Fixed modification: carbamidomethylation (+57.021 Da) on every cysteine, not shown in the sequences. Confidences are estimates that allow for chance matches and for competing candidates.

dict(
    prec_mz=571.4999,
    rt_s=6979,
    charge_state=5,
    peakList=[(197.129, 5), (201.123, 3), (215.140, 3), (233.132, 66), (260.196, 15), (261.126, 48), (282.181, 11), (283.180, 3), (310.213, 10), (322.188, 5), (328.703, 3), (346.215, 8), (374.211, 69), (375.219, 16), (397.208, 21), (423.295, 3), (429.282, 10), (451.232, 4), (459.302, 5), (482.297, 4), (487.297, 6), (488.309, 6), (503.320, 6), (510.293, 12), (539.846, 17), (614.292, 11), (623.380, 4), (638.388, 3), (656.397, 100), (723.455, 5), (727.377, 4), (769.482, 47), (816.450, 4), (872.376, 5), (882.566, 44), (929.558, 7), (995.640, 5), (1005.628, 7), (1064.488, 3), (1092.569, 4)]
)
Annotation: 429.282 is y(4), 1092.569 is y(10), 1064.488 is b(9)
Proposed sequence: VDTEKFETNIPGIFAVGDINTYPGKK [uncertain]
Neutral mass: 2852.463 Da
Probably mixed in: M[Oxidation]LLIPAIDLK, charge 2, m/z 571.85; its peaks: 260.196 is y(2), 261.126 is b(2), 374.211 is b(3), 487.297 is b(4), 488.309 is y(4), 656.397 is y(6), 769.482 is y(7), 882.566 is y(8)

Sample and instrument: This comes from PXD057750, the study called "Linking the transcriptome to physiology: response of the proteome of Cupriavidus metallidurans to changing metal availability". Species of origin: Cupriavidus metallidurans CH34. The sample: medium: Tris-buffered mineral salt medium with sodium gluconate. Proteolysis: trypsin. Peptides were fragmented with HCD and the spectra were recorded on Orbitrap Exploris 480.